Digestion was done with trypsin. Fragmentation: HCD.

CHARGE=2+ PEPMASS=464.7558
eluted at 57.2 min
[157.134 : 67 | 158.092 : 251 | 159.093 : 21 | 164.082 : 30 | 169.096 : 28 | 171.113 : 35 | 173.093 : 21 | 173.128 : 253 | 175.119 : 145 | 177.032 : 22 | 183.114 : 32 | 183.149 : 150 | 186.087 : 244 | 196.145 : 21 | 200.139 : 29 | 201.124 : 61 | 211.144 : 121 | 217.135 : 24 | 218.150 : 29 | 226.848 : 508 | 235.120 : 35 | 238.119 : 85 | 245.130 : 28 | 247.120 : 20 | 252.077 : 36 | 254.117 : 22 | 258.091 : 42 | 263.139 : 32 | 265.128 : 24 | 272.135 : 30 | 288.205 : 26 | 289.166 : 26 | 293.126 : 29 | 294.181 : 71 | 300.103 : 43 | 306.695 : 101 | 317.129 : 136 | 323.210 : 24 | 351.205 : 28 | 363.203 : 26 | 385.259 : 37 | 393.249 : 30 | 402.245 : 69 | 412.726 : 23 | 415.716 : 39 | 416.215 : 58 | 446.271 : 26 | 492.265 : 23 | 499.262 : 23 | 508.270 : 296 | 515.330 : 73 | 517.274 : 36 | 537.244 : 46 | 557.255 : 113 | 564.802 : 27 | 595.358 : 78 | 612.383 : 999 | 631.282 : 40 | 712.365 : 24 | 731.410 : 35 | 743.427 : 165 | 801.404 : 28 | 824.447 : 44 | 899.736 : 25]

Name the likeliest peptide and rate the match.
NAMPLLNR [0.99]

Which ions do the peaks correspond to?
612.38 y(5), 158.09 a(2), 186.09 b(2), 743.43 y(6), 183.15 int(PL-28), 175.12 y(1), 317.13 b(3), 211.14 int(PL), 306.70 y(5)^2, 595.36 y(5)-17, 515.33 y(4), 402.25 y(3), 300.10 b(3)-17, 272.14 y(2)-17, 289.17 y(2)

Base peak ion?
The signal at m/z 612.383 corresponds to y(5), namely the last 5 residues (PLLNR), charge 1+.